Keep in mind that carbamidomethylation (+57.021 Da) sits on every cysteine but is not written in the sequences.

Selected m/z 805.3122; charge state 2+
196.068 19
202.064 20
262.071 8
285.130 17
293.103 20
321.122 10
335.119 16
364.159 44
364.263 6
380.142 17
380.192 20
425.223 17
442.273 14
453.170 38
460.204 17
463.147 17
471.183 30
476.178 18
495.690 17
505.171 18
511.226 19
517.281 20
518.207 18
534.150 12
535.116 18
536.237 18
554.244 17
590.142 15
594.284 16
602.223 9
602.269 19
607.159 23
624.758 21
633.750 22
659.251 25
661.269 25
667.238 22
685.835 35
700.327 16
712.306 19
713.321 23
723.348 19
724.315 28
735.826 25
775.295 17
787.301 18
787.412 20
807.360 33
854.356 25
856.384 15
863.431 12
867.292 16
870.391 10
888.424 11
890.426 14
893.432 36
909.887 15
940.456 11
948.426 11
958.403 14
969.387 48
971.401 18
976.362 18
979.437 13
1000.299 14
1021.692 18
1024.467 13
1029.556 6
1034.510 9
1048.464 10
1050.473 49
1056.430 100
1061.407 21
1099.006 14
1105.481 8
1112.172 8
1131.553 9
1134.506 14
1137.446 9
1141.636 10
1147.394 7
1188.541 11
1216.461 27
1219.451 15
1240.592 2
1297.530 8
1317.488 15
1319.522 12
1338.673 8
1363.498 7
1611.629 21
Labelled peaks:
y3 +CGK 364.159
y4 +F 511.226
y7 +EDV 854.356
y8 +D 969.387
y9 +S 1056.430
y10 +C 1216.461
y11 +T 1317.488
y11^2 659.251
b8 1000.299
Shortlist:
  YETCSDEDVFCGK - 0.99
PTMs: only the fixed ones | Error: +1.6 ppm | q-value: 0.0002 | Source protein: Disintegrin and metalloproteinase domain-containing protein 1a (Adam1a, Q60813) | Residues: 583-595 | Organism: Mus musculus | Observed mass: 1608.610 Da | Residues the ladder does not order: Y1-E2, E7-D8, C11-K13

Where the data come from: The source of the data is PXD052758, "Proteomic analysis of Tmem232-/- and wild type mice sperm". Sampled organism(s): Mus musculus. The sample: material: sperm from caudal epididymis; time: 8 weeks old; multiplexed genotypes: Tmem232 knockout and wild type. enzyme=trypsin. The instrument was timsTOF Pro. The peak lists were processed by MaxQuant, which moves fragments of known charge to their 1+ m/z.